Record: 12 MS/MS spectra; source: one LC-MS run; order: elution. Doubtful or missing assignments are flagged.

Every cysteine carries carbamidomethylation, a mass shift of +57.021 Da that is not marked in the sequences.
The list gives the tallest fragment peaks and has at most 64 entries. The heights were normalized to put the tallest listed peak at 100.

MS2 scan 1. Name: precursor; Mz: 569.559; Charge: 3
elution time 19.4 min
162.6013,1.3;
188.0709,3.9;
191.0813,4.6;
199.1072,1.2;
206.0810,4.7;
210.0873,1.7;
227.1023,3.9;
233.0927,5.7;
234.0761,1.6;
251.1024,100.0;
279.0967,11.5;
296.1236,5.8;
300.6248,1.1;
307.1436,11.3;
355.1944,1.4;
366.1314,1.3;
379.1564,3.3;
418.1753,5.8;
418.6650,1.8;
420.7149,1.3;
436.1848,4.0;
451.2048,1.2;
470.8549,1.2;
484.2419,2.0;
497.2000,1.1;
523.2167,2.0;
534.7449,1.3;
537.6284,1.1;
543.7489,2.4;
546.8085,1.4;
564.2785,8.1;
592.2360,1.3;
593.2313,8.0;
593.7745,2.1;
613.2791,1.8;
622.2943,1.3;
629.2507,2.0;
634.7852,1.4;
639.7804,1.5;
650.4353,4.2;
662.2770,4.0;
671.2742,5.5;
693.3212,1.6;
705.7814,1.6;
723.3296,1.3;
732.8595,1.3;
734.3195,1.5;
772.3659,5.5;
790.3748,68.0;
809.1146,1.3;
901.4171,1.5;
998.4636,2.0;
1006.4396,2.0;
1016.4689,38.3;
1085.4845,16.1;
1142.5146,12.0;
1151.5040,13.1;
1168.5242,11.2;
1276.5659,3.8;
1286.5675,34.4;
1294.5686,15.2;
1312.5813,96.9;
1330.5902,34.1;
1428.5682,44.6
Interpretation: DYSGTS(ph)PEPEKECK, 99%
Mods: phosphorylation on S6 | Bond coverage: 9 of 13 | Stretches of unproven order: D1-Y2, G4-T5, P7-E8, C13-K14
Fragment assignments:
162.6013,1.3 <?>;
188.0709,3.9 <?>;
191.0813,4.6 <?>;
199.1072,1.2 <int(PE-28)>;
206.0810,4.7 <?>;
210.0873,1.7 <?>;
227.1023,3.9 <int(PE)>;
233.0927,5.7 <?>;
234.0761,1.6 <?>;
251.1024,100.0 <a2>;
279.0967,11.5 <b2>;
296.1236,5.8 <?>;
300.6248,1.1 <?>;
307.1436,11.3 <y2>;
355.1944,1.4 <int(PEK)>;
366.1314,1.3 <b3>;
379.1564,3.3 <?>;
418.1753,5.8 <y3-18>;
418.6650,1.8 <?>;
420.7149,1.3 <?>;
436.1848,4.0 <y3>;
451.2048,1.2 <y7-18^2>;
470.8549,1.2 <?>;
484.2419,2.0 <int(EPEK)>;
497.2000,1.1 <?>;
523.2167,2.0 <?>;
534.7449,1.3 <?>;
537.6284,1.1 <?>;
543.7489,2.4 <?>;
546.8085,1.4 <?>;
564.2785,8.1 <y4>;
592.2360,1.3 <y9^2>;
593.2313,8.0 <?>;
593.7745,2.1 <y10-98^2>;
613.2791,1.8 <?>;
622.2943,1.3 <?>;
629.2507,2.0 <?>;
634.7852,1.4 <?>;
639.7804,1.5 <?>;
650.4353,4.2 <?>;
662.2770,4.0 <?>;
671.2742,5.5 <y11^2>;
693.3212,1.6 <y5>;
705.7814,1.6 <y12-18^2>;
723.3296,1.3 <?>;
732.8595,1.3 <?>;
734.3195,1.5 <?>;
772.3659,5.5 <y6-18>;
790.3748,68.0 <y6>;
809.1146,1.3 <?>;
901.4171,1.5 <?>;
998.4636,2.0 <y8-18>;
1006.4396,2.0 <?>;
1016.4689,38.3 <y8>;
1085.4845,16.1 <y9-98>;
1142.5146,12.0 <?>;
1151.5040,13.1 <?>;
1168.5242,11.2 <?>;
1276.5659,3.8 <?>;
1286.5675,34.4 <?>;
1294.5686,15.2 <?>;
1312.5813,96.9 <?>;
1330.5902,34.1 <y12-98>;
1428.5682,44.6 <y12>

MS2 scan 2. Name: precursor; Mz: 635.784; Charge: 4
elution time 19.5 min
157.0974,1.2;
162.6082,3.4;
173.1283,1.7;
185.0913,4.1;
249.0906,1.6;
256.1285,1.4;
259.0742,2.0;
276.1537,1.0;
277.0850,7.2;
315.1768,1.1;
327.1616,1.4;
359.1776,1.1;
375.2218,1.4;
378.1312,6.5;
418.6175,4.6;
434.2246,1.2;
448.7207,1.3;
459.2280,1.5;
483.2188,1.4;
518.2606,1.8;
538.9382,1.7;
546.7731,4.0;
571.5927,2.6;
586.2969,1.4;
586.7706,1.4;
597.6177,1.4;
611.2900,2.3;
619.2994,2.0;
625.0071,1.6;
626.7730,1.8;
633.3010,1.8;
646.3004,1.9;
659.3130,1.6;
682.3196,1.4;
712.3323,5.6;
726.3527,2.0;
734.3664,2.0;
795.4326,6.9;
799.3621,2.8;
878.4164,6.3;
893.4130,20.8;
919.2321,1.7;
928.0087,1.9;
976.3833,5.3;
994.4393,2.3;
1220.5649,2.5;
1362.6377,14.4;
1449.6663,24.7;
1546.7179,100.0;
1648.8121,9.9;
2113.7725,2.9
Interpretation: GSSARPSS(ph)PSPSAASEQEKEDVEK, 65%; else GSSARPS(ph)SPSPSAASEQEKEDVEK, 15%; else GSSARPSSPS(ph)PSAASEQEKEDVEK, 5%
Fragment assignments (best match):
157.0974,1.2 <int(PS-28)>;
162.6082,3.4 <?>;
173.1283,1.7 <?>;
185.0913,4.1 <int(PS)>;
249.0906,1.6 <?>;
256.1285,1.4 <int(PSA)>;
259.0742,2.0 <?>;
276.1537,1.0 <y2>;
277.0850,7.2 <?>;
315.1768,1.1 <int(SAR)>;
327.1616,1.4 <?>;
359.1776,1.1 <?>;
375.2218,1.4 <y3>;
378.1312,6.5 <?>;
418.6175,4.6 <?>;
434.2246,1.2 <?>;
448.7207,1.3 <b10-98^2>;
459.2280,1.5 <b5>;
483.2188,1.4 <?>;
518.2606,1.8 <?>;
538.9382,1.7 <?>;
546.7731,4.0 <?>;
571.5927,2.6 <?>;
586.2969,1.4 <?>;
586.7706,1.4 <?>;
597.6177,1.4 <?>;
611.2900,2.3 <p-98^4>;
619.2994,2.0 <y5>;
625.0071,1.6 <?>;
626.7730,1.8 <?>;
633.3010,1.8 <?>;
646.3004,1.9 <y11^2>;
659.3130,1.6 <?>;
682.3196,1.4 <?>;
712.3323,5.6 <b8-98>;
726.3527,2.0 <?>;
734.3664,2.0 <?>;
795.4326,6.9 <?>;
799.3621,2.8 <y22^3>;
878.4164,6.3 <?>;
893.4130,20.8 <?>;
919.2321,1.7 <?>;
928.0087,1.9 <?>;
976.3833,5.3 <b10-18>;
994.4393,2.3 <?>;
1220.5649,2.5 <y10>;
1362.6377,14.4 <y12>;
1449.6663,24.7 <y13>;
1546.7179,100.0 <y14>;
1648.8121,9.9 <?>;
2113.7725,2.9 <?>

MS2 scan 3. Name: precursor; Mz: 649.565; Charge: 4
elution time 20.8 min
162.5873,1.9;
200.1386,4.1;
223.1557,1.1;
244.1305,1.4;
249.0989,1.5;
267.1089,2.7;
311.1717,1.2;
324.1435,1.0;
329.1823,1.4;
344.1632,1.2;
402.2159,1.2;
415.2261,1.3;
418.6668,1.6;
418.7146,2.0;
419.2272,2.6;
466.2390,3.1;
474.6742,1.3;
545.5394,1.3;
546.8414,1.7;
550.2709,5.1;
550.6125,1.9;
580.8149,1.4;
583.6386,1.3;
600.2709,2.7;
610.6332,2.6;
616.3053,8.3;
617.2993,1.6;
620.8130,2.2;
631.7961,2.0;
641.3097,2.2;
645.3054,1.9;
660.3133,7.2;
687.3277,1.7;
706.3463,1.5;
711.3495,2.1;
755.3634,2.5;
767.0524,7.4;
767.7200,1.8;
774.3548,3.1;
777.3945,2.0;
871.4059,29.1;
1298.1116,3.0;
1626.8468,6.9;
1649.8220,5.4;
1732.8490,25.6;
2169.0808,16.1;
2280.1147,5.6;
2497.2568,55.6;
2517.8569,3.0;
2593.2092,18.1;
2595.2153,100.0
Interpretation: AKEHLLEQTKS(ph)LEHPSHMASNK, 85%; else AKEHLLEQT(ph)KSLEHPSHMASNK, 5%
Mods: phosphorylation on S11 | Bond coverage: 8 of 21 | From protein: Caskin-2 (LOC113047338, A0A6P6JXC1) | Stretches of unproven order: A1-K2, L5-H14, A19-K22
Fragment assignments (best match):
162.5873,1.9 <?>;
200.1386,4.1 <b2>;
223.1557,1.1 <?>;
244.1305,1.4 <y2-17>;
249.0989,1.5 <?>;
267.1089,2.7 <?>;
311.1717,1.2 <b3-18>;
324.1435,1.0 <?>;
329.1823,1.4 <b3>;
344.1632,1.2 <y6^2>;
402.2159,1.2 <?>;
415.2261,1.3 <?>;
418.6668,1.6 <?>;
418.7146,2.0 <?>;
419.2272,2.6 <y4>;
466.2390,3.1 <b4>;
474.6742,1.3 <?>;
545.5394,1.3 <?>;
546.8414,1.7 <?>;
550.2709,5.1 <y5>;
550.6125,1.9 <?>;
580.8149,1.4 <b10-18^2>;
583.6386,1.3 <?>;
600.2709,2.7 <?>;
610.6332,2.6 <?>;
616.3053,8.3 <?>;
617.2993,1.6 <?>;
620.8130,2.2 <?>;
631.7961,2.0 <?>;
641.3097,2.2 <?>;
645.3054,1.9 <p-17^4>;
660.3133,7.2 <y12-98^2>;
687.3277,1.7 <y6>;
706.3463,1.5 <?>;
711.3495,2.1 <?>;
755.3634,2.5 <?>;
767.0524,7.4 <?>;
767.7200,1.8 <?>;
774.3548,3.1 <y7>;
777.3945,2.0 <?>;
871.4059,29.1 <y8>;
1298.1116,3.0 <?>;
1626.8468,6.9 <b14-98>;
1649.8220,5.4 <?>;
1732.8490,25.6 <?>;
2169.0808,16.1 <y19-98>;
2280.1147,5.6 <?>;
2497.2568,55.6 <?>;
2517.8569,3.0 <?>;
2593.2092,18.1 <?>;
2595.2153,100.0 <?>

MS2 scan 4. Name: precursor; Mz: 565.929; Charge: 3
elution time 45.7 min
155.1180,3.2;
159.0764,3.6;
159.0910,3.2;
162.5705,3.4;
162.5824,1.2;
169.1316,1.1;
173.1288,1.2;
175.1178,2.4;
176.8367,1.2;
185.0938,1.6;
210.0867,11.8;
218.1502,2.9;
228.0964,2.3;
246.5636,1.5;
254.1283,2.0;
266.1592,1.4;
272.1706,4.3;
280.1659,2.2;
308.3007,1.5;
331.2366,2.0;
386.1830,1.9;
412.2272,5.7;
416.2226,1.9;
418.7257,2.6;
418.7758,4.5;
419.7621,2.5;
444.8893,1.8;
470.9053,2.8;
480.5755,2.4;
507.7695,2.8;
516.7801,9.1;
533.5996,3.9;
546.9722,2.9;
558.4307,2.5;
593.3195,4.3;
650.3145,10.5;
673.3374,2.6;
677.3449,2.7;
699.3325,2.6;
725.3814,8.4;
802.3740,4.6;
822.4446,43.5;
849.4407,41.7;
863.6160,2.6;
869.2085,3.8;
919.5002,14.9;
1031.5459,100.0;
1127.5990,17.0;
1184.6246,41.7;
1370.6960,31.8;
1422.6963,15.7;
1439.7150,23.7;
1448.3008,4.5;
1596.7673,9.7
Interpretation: SAS(ph)WGSSDHLKEIAK, 75%; else S(ph)ASWGSSDHLKEIAK, 20%
Fragment assignments (best match):
155.1180,3.2 <?>;
159.0764,3.6 <b2>;
159.0910,3.2 <Imm-W>;
162.5705,3.4 <?>;
162.5824,1.2 <?>;
169.1316,1.1 <?>;
173.1288,1.2 <?>;
175.1178,2.4 <?>;
176.8367,1.2 <?>;
185.0938,1.6 <?>;
210.0867,11.8 <?>;
218.1502,2.9 <y2>;
228.0964,2.3 <b3-98>;
246.5636,1.5 <?>;
254.1283,2.0 <?>;
266.1592,1.4 <?>;
272.1706,4.3 <?>;
280.1659,2.2 <?>;
308.3007,1.5 <?>;
331.2366,2.0 <y3>;
386.1830,1.9 <?>;
412.2272,5.7 <?>;
416.2226,1.9 <?>;
418.7257,2.6 <?>;
418.7758,4.5 <?>;
419.7621,2.5 <y7^2>;
444.8893,1.8 <?>;
470.9053,2.8 <?>;
480.5755,2.4 <?>;
507.7695,2.8 <?>;
516.7801,9.1 <?>;
533.5996,3.9 <?>;
546.9722,2.9 <?>;
558.4307,2.5 <?>;
593.3195,4.3 <?>;
650.3145,10.5 <?>;
673.3374,2.6 <?>;
677.3449,2.7 <y12-17^2>;
699.3325,2.6 <?>;
725.3814,8.4 <?>;
802.3740,4.6 <?>;
822.4446,43.5 <?>;
849.4407,41.7 <?>;
863.6160,2.6 <?>;
869.2085,3.8 <?>;
919.5002,14.9 <?>;
1031.5459,100.0 <?>;
1127.5990,17.0 <y10>;
1184.6246,41.7 <y11>;
1370.6960,31.8 <y12>;
1422.6963,15.7 <?>;
1439.7150,23.7 <y13-98>;
1448.3008,4.5 <?>;
1596.7673,9.7 <?>

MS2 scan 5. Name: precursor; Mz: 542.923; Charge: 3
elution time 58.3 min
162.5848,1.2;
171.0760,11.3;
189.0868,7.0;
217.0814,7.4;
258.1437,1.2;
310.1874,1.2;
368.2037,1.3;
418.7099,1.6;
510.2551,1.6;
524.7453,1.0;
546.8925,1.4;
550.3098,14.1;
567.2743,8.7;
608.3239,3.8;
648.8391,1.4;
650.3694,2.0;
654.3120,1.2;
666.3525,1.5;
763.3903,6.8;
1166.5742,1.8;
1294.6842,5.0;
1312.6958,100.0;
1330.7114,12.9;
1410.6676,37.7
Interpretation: TDPNRLS(ph)PVGSFEK, 90%
Mods: phosphorylation on S7 | Bond coverage: 5 of 13 | Stretches of unproven order: T1-D2, P3-S7, S11-K14
Fragment assignments:
162.5848,1.2 <?>;
171.0760,11.3 <?>;
189.0868,7.0 <a2>;
217.0814,7.4 <b2>;
258.1437,1.2 <y2-18>;
310.1874,1.2 <?>;
368.2037,1.3 <int(PNR)>;
418.7099,1.6 <?>;
510.2551,1.6 <y4>;
524.7453,1.0 <?>;
546.8925,1.4 <?>;
550.3098,14.1 <?>;
567.2743,8.7 <y5>;
608.3239,3.8 <y11-98^2>;
648.8391,1.4 <?>;
650.3694,2.0 <?>;
654.3120,1.2 <?>;
666.3525,1.5 <y6>;
763.3903,6.8 <y7>;
1166.5742,1.8 <?>;
1294.6842,5.0 <?>;
1312.6958,100.0 <y12-98>;
1330.7114,12.9 <?>;
1410.6676,37.7 <y12>

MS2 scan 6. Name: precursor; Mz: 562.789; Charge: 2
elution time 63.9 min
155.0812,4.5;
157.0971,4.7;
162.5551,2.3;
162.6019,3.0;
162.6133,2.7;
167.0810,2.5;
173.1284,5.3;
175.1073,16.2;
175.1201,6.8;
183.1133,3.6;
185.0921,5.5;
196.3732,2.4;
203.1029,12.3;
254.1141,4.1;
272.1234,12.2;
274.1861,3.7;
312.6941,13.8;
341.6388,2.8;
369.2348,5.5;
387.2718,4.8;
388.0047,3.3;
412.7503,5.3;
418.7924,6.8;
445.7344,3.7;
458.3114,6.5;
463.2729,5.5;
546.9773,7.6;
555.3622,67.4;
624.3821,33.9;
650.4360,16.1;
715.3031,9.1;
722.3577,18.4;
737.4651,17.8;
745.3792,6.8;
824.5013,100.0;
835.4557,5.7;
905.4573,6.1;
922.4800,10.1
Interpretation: TTSIS(ph)PALVR, 99%
Mods: phosphorylation on S5 | Bond coverage: 8 of 9 | Stretches of unproven order: none
Fragment assignments:
155.0812,4.5 <?>;
157.0971,4.7 <?>;
162.5551,2.3 <?>;
162.6019,3.0 <?>;
162.6133,2.7 <?>;
167.0810,2.5 <?>;
173.1284,5.3 <?>;
175.1073,16.2 <a2>;
175.1201,6.8 <y1>;
183.1133,3.6 <?>;
185.0921,5.5 <b2-18>;
196.3732,2.4 <?>;
203.1029,12.3 <b2>;
254.1141,4.1 <?>;
272.1234,12.2 <b3-18>;
274.1861,3.7 <y2>;
312.6941,13.8 <y6-98^2>;
341.6388,2.8 <?>;
369.2348,5.5 <y7-98^2>;
387.2718,4.8 <y3>;
388.0047,3.3 <?>;
412.7503,5.3 <y8-98^2>;
418.7924,6.8 <?>;
445.7344,3.7 <?>;
458.3114,6.5 <y4>;
463.2729,5.5 <y9-98^2>;
546.9773,7.6 <?>;
555.3622,67.4 <y5>;
624.3821,33.9 <y6-98>;
650.4360,16.1 <?>;
715.3031,9.1 <?>;
722.3577,18.4 <y6>;
737.4651,17.8 <y7-98>;
745.3792,6.8 <?>;
824.5013,100.0 <y8-98>;
835.4557,5.7 <y7>;
905.4573,6.1 <y8-17>;
922.4800,10.1 <y8>

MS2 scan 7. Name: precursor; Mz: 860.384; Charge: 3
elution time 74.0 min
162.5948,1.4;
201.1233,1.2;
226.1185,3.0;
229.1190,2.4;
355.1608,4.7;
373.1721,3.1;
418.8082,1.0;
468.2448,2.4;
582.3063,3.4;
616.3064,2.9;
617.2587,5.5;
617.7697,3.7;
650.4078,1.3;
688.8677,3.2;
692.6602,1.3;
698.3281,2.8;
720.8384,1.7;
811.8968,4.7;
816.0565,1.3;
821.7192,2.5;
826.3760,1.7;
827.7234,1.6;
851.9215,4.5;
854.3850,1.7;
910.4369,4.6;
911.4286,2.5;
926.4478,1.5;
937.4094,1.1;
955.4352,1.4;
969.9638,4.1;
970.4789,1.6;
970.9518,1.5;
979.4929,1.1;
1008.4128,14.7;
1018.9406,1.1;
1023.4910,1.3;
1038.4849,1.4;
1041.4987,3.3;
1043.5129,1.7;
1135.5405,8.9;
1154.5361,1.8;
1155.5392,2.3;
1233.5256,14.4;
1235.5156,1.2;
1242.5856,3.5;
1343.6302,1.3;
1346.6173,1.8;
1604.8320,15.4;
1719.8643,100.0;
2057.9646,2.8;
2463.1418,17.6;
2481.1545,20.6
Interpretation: EYLHSAGTIS(ph)PTSSLEEDKCFK, 85%
Mods: phosphorylation on S10 | Bond coverage: 8 of 21 | Stretches of unproven order: E1-H4, S5-S10, S14-L15, E17-D18, K19-K22
Fragment assignments:
162.5948,1.4 <?>;
201.1233,1.2 <?>;
226.1185,3.0 <?>;
229.1190,2.4 <?>;
355.1608,4.7 <?>;
373.1721,3.1 <?>;
418.8082,1.0 <?>;
468.2448,2.4 <?>;
582.3063,3.4 <y4>;
616.3064,2.9 <?>;
617.2587,5.5 <?>;
617.7697,3.7 <?>;
650.4078,1.3 <?>;
688.8677,3.2 <?>;
692.6602,1.3 <?>;
698.3281,2.8 <?>;
720.8384,1.7 <y12^2>;
811.8968,4.7 <y14-98^2>;
816.0565,1.3 <?>;
821.7192,2.5 <?>;
826.3760,1.7 <y6>;
827.7234,1.6 <p-98^3>;
851.9215,4.5 <?>;
854.3850,1.7 <p-18^3>;
910.4369,4.6 <?>;
911.4286,2.5 <?>;
926.4478,1.5 <y17-98^2>;
937.4094,1.1 <y7-18>;
955.4352,1.4 <y7>;
969.9638,4.1 <y18-98^2>;
970.4789,1.6 <?>;
970.9518,1.5 <?>;
979.4929,1.1 <?>;
1008.4128,14.7 <?>;
1018.9406,1.1 <y18^2>;
1023.4910,1.3 <?>;
1038.4849,1.4 <y19-98^2>;
1041.4987,3.3 <b10-98>;
1043.5129,1.7 <?>;
1135.5405,8.9 <?>;
1154.5361,1.8 <?>;
1155.5392,2.3 <y9>;
1233.5256,14.4 <?>;
1235.5156,1.2 <?>;
1242.5856,3.5 <y10>;
1343.6302,1.3 <y11>;
1346.6173,1.8 <?>;
1604.8320,15.4 <?>;
1719.8643,100.0 <?>;
2057.9646,2.8 <?>;
2463.1418,17.6 <?>;
2481.1545,20.6 <?>

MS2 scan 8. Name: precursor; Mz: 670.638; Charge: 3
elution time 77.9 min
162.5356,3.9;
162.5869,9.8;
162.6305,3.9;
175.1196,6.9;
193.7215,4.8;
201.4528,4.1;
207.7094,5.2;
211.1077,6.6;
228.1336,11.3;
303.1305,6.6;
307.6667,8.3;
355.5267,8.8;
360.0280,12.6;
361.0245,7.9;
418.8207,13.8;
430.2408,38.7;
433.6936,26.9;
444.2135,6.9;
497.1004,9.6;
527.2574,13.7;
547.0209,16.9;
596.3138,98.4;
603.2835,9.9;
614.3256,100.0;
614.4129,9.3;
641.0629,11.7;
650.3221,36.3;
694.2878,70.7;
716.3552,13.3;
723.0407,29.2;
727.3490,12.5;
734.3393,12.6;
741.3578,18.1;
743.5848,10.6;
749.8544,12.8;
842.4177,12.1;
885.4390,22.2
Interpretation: INSVSSQLS(ph)DGPMPSPSAR, 50%; else INSVSSQLSDGPMPS(ph)PSAR, 35%
Fragment assignments (best match):
162.5356,3.9 <?>;
162.5869,9.8 <?>;
162.6305,3.9 <?>;
175.1196,6.9 <y1>;
193.7215,4.8 <?>;
201.4528,4.1 <?>;
207.7094,5.2 <?>;
211.1077,6.6 <b2-17>;
228.1336,11.3 <b2>;
303.1305,6.6 <int(SSQ)>;
307.6667,8.3 <y6^2>;
355.5267,8.8 <?>;
360.0280,12.6 <?>;
361.0245,7.9 <?>;
418.8207,13.8 <?>;
430.2408,38.7 <y4>;
433.6936,26.9 <?>;
444.2135,6.9 <?>;
497.1004,9.6 <?>;
527.2574,13.7 <?>;
547.0209,16.9 <?>;
596.3138,98.4 <y6-18>;
603.2835,9.9 <?>;
614.3256,100.0 <y6>;
614.4129,9.3 <?>;
641.0629,11.7 <?>;
650.3221,36.3 <?>;
694.2878,70.7 <?>;
716.3552,13.3 <b7>;
723.0407,29.2 <?>;
727.3490,12.5 <y7-18>;
734.3393,12.6 <?>;
741.3578,18.1 <?>;
743.5848,10.6 <?>;
749.8544,12.8 <y15-98^2>;
842.4177,12.1 <y8>;
885.4390,22.2 <?>

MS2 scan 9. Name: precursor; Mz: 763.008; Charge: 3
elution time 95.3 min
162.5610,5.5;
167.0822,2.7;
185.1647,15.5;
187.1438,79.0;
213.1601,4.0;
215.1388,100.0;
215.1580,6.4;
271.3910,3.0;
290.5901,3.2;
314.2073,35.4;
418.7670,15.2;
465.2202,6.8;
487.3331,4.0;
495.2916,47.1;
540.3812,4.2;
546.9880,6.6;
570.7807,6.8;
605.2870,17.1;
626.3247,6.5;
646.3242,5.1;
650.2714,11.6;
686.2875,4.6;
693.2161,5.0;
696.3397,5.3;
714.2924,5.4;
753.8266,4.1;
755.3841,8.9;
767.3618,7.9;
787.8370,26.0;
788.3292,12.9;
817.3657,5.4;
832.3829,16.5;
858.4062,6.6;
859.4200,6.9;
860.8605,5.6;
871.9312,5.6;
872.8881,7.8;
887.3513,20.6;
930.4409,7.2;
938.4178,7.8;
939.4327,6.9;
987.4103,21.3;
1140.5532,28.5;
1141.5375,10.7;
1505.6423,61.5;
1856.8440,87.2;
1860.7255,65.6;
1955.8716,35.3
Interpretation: TLVLSTS(ph)PTS(ph)PCKEMPPGPK, 90%; else TLVLSTSPT(ph)S(ph)PCKEMPPGPK, 5%
Mods: phosphorylation on S7 and phosphorylation on S10 | Bond coverage: 7 of 19 | Stretches of unproven order: T1-L2, T6-S7, P8-S10, P11-M15, P16-K20
Fragment assignments (best match):
162.5610,5.5 <?>;
167.0822,2.7 <?>;
185.1647,15.5 <int(LV-28)>;
187.1438,79.0 <a2>;
213.1601,4.0 <int(LV)>;
215.1388,100.0 <b2>;
215.1580,6.4 <?>;
271.3910,3.0 <?>;
290.5901,3.2 <?>;
314.2073,35.4 <b3>;
418.7670,15.2 <?>;
465.2202,6.8 <?>;
487.3331,4.0 <?>;
495.2916,47.1 <y5>;
540.3812,4.2 <?>;
546.9880,6.6 <?>;
570.7807,6.8 <y10^2>;
605.2870,17.1 <y11-98^2>;
626.3247,6.5 <?>;
646.3242,5.1 <?>;
650.2714,11.6 <?>;
686.2875,4.6 <?>;
693.2161,5.0 <?>;
696.3397,5.3 <?>;
714.2924,5.4 <?>;
753.8266,4.1 <?>;
755.3841,8.9 <?>;
767.3618,7.9 <?>;
787.8370,26.0 <y14-98^2>;
788.3292,12.9 <?>;
817.3657,5.4 <?>;
832.3829,16.5 <?>;
858.4062,6.6 <?>;
859.4200,6.9 <?>;
860.8605,5.6 <?>;
871.9312,5.6 <?>;
872.8881,7.8 <?>;
887.3513,20.6 <y15^2>;
930.4409,7.2 <?>;
938.4178,7.8 <y17-98^2>;
939.4327,6.9 <?>;
987.4103,21.3 <y17^2>;
1140.5532,28.5 <y10>;
1141.5375,10.7 <?>;
1505.6423,61.5 <y13>;
1856.8440,87.2 <?>;
1860.7255,65.6 <y16>;
1955.8716,35.3 <?>

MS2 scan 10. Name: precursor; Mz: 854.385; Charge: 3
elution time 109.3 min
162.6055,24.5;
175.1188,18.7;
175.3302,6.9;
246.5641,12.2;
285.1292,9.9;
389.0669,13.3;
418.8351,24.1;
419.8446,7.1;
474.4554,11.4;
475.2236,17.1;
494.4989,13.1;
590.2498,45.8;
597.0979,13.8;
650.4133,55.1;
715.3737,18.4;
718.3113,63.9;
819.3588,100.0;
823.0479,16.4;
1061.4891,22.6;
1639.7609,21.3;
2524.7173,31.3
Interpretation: GLYAGATVLSS(ph)PSSEELTQDQGDR, 50%; else GLYAGATVLSSPS(ph)SEELTQDQGDR, 10%; else GLYAGATVLS(ph)SPSSEELTQDQGDR, 10%; else GLYAGAT(ph)VLSSPSSEELTQDQGDR, 10%
Fragment assignments (best match):
162.6055,24.5 <?>;
175.1188,18.7 <y1>;
175.3302,6.9 <?>;
246.5641,12.2 <?>;
285.1292,9.9 <?>;
389.0669,13.3 <?>;
418.8351,24.1 <?>;
419.8446,7.1 <?>;
474.4554,11.4 <?>;
475.2236,17.1 <y4>;
494.4989,13.1 <?>;
590.2498,45.8 <y5>;
597.0979,13.8 <?>;
650.4133,55.1 <?>;
715.3737,18.4 <b8-18>;
718.3113,63.9 <y6>;
819.3588,100.0 <y7>;
823.0479,16.4 <?>;
1061.4891,22.6 <y9>;
1639.7609,21.3 <?>;
2524.7173,31.3 <?>

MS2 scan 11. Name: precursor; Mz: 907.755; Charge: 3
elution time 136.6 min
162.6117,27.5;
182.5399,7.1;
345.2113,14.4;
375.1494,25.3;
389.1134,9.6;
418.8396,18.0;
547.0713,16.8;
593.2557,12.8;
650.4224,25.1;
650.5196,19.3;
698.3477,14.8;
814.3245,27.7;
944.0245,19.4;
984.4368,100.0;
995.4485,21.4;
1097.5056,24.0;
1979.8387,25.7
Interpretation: SSEAFADISSAVTTEQIGLSQSS(ph)PTK, 65%; else SSEAFADISSAVTTEQIGLSQS(ph)SPTK, 15%; else SSEAFADISSAVTTEQIGLS(ph)QSSPTK, 10%
From protein: Protein AHNAK2 (LOC113057207, A0A6P6L6M2)
Fragment assignments (best match):
162.6117,27.5 <?>;
182.5399,7.1 <?>;
345.2113,14.4 <y3>;
375.1494,25.3 <b4>;
389.1134,9.6 <?>;
418.8396,18.0 <?>;
547.0713,16.8 <?>;
593.2557,12.8 <b6>;
650.4224,25.1 <?>;
650.5196,19.3 <?>;
698.3477,14.8 <?>;
814.3245,27.7 <y7>;
944.0245,19.4 <?>;
984.4368,100.0 <y9>;
995.4485,21.4 <?>;
1097.5056,24.0 <y10>;
1979.8387,25.7 <?>

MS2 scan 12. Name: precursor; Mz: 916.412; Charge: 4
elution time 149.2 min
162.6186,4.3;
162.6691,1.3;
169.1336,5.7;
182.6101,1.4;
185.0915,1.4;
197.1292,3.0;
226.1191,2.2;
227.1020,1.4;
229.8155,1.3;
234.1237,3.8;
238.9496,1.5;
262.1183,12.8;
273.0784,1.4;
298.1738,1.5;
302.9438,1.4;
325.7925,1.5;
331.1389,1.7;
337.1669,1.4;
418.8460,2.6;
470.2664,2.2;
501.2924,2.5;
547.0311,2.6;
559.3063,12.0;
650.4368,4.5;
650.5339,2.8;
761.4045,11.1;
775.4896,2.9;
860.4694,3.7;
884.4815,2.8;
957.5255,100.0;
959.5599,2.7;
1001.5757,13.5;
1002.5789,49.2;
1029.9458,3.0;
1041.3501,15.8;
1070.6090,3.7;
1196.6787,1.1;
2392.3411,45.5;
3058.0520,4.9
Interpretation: NFS(ph)PLATDIMSHTCGSLDESADYLPVTTPSVEK, 55%; else NFSPLATDIMS(ph)HTCGSLDESADYLPVTTPSVEK, 10%; else NFSPLATDIMSHTCGS(ph)LDESADYLPVTTPSVEK, 10%; else NFSPLAT(ph)DIMSHTCGSLDESADYLPVTTPSVEK, 5%
Fragment assignments (best match):
162.6186,4.3 <?>;
162.6691,1.3 <?>;
169.1336,5.7 <int(PV-28)>;
182.6101,1.4 <?>;
185.0915,1.4 <int(PS)>;
197.1292,3.0 <int(PV)>;
226.1191,2.2 <?>;
227.1020,1.4 <?>;
229.8155,1.3 <?>;
234.1237,3.8 <a2>;
238.9496,1.5 <?>;
262.1183,12.8 <b2>;
273.0784,1.4 <?>;
298.1738,1.5 <int(PVT)>;
302.9438,1.4 <?>;
325.7925,1.5 <?>;
331.1389,1.7 <b3-98>;
337.1669,1.4 <?>;
418.8460,2.6 <?>;
470.2664,2.2 <?>;
501.2924,2.5 <?>;
547.0311,2.6 <?>;
559.3063,12.0 <y5>;
650.4368,4.5 <?>;
650.5339,2.8 <?>;
761.4045,11.1 <y7>;
775.4896,2.9 <?>;
860.4694,3.7 <y8>;
884.4815,2.8 <?>;
957.5255,100.0 <y9>;
959.5599,2.7 <?>;
1001.5757,13.5 <?>;
1002.5789,49.2 <?>;
1029.9458,3.0 <b19-98^2>;
1041.3501,15.8 <?>;
1070.6090,3.7 <y10>;
1196.6787,1.1 <?>;
2392.3411,45.5 <?>;
3058.0520,4.9 <?>

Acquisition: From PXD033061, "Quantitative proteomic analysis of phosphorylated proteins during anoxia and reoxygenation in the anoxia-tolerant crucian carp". The material is from Carassius carassius. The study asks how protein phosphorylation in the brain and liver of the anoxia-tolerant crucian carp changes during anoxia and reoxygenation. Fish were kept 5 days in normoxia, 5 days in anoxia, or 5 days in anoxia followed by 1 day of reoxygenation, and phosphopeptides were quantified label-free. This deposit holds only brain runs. Conditions of this sample: material: brain; extract: phosphopeptides (TiO2 enrichment). Protease: trypsin. The spectra were recorded on Q Exactive.